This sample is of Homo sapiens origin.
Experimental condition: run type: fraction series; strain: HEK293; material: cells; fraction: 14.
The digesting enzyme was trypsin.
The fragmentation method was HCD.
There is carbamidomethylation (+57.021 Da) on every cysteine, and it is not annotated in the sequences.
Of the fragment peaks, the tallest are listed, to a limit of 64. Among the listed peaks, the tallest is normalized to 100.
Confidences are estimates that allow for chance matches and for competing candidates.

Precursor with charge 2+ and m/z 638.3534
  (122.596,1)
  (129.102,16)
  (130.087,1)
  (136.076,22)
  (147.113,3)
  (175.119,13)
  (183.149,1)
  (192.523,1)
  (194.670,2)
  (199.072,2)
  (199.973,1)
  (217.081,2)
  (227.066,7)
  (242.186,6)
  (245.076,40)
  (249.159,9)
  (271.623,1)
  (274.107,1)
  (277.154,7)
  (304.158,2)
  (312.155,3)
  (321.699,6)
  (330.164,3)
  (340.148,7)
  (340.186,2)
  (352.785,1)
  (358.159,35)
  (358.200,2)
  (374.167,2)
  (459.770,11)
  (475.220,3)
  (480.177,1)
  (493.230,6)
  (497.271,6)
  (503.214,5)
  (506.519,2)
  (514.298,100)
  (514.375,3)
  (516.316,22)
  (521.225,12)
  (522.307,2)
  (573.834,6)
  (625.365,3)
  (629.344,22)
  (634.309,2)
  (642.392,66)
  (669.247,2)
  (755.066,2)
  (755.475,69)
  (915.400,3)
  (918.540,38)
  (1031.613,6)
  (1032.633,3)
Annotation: Imm-Y = 136.08; y1 = 175.12; a2 = 217.08; b2-H2O = 227.07; int. LK = 242.19; b2 = 245.08; int. LY-CO = 249.16; int. LY = 277.15; y2 = 304.16; y5^2+ = 321.70; a3 = 330.16; b3-H2O = 340.15; int. PIQ(deam) = 340.19; b3 = 358.16; y7^2+ = 459.77; a4 = 493.23; y4-NH3 = 497.27; b4-H2O = 503.21; y4 = 514.30; y8^2+ = 516.32; b4 = 521.23; y9^2+ = 573.83; y5-NH3 = 625.37; prec-H2O^2+ = 629.34; b5 = 634.31; y5 = 642.39; y6 = 755.48; y7 = 918.54; y8 = 1031.61
Putative IDs:
  EDLYLKPIQ(deam)R (confidence 0.99)
Formula: C58H94N14O18
Calculated mass: 1274.6871 Da
Precursor error: +4.1 ppm
Matched intensity: 90%
Source protein: Elongation factor 2 (EEF2, P13639)
Residues: 440-449
Taxon: Homo sapiens
Residues whose order the peaks leave open: P7-I8